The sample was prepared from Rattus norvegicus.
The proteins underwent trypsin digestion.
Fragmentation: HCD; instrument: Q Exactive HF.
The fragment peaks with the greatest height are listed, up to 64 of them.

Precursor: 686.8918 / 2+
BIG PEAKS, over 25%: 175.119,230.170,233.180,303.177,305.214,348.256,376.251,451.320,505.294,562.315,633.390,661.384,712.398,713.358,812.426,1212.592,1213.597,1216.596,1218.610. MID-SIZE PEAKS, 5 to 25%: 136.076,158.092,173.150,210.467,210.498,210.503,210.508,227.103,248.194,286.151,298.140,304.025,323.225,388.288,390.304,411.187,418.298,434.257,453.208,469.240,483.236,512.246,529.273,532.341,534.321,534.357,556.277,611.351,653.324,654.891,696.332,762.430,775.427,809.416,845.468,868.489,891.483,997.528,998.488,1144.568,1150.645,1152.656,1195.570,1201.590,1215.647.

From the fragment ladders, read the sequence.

The uncharged mass of the precursor at m/z 686.8918 (2+) is 1371.769 Da.

y ions: C-terminus first, starting mass water plus a proton (19.018):
y1 451.320: +432.302 = K(+304.21)
y2 611.351: +160.031 = C(+57.02)
y3 712.398: +101.047 = T
y 868.489: +156.091 = a gap that fits R, or G + V (order open)
y 997.528: +129.039 = E
From the last y ion up to MH+: 375.25 = A with the terminal +304.21

Beginning at a proton (1.007), read the b ions from the N-terminus:
b1 376.251: +375.244 = A with the terminal +304.21
b2 505.294: +129.043 = E
b3 562.315: +57.021 = G
b4 661.384: +99.069 = V
b5 762.430: +101.046 = T
Mass difference, last b ion to MH+ minus H2O: 592.34 = a gap that fits C(+57.02) + K(+304.21) (order open)

[+304.2071]-AEGVTC[+57.0215]K[+304.2071], calculated mass 1371.768 Da, is the peptide that was matched.

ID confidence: very high, 99%
Identified fragments:
tag ion	305.214
a1	348.256
b1	376.251
y1	451.320
b2	505.294
a3	534.321
b3	562.315
y2	611.351
a4	633.390
b4	661.384
y3	712.398
b5	762.430
y5	868.489
y6	997.528
Probably mixed in: [+304.2071]-AGEVPSPEAGR (2+, m/z 687.37): y1 175.119, y3 303.177, y5 529.273, y7 713.358, y8 812.426, b6 845.468, y10 998.488